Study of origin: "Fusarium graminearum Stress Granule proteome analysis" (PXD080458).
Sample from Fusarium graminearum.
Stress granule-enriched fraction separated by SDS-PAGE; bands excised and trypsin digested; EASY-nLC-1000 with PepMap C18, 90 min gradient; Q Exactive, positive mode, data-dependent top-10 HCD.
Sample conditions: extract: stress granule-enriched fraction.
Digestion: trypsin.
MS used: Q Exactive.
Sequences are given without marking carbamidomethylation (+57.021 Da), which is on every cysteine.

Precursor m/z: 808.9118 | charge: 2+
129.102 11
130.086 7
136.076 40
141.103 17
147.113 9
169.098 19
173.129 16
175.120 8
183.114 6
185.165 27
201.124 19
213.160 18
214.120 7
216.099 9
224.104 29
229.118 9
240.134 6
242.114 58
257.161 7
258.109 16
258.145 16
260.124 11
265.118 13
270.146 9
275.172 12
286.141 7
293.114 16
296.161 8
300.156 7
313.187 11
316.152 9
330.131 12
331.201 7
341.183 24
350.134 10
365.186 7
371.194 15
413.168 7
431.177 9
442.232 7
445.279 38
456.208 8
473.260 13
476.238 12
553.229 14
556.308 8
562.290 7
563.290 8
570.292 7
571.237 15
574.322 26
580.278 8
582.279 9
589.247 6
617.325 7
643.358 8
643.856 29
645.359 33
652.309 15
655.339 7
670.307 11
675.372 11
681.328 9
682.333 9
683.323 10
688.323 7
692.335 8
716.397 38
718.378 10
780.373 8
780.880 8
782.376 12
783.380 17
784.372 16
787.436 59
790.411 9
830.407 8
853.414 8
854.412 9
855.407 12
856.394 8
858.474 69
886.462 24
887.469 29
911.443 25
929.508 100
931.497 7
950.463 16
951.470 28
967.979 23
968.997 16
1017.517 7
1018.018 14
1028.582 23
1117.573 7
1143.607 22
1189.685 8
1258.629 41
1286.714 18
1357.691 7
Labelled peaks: y1 +K 147.113, y2 +Q 275.172, y4 +GL 445.279, y5 +E 574.322, y6 +A 645.359, y7 +A 716.397, y8 +A 787.436, y9 +A 858.474, y10 +A 929.508, y11 +V 1028.582, y12 +D 1143.607, y13 +D 1258.629, y14 +V 1357.691, b3 +GTT 260.124, b6 +VDD 589.247, b7 +V 688.323, y1-H2O 129.102, y1-NH3 130.086, y2-H2O 257.161, y2-NH3 258.145, y5-H2O 556.308, b3-H2O 242.114, b4-H2O 341.183, b5-H2O 456.208, b6-H2O 571.237, b7-H2O 670.307, internal TV-CO 173.129, internal TV-H2O 183.114, internal TV 201.124, internal AAA 214.120, internal AEG 258.109, internal DVA 286.141, internal EGL 300.156, internal VAAA 313.187, internal TVD 316.152, internal VDD 330.131, internal AEGL 371.194, internal TVDD 431.177
Candidates:
  GTTVDDVAAAAAEGLQK	99%
Explained intensity: 50%
Backbone bonds with an ion: 13 of 16
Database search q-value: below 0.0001
Taxon: Gibberella zeae
Measured neutral mass: 1615.809 Da
Residues whose order the peaks leave open: G1-T3, G14-L15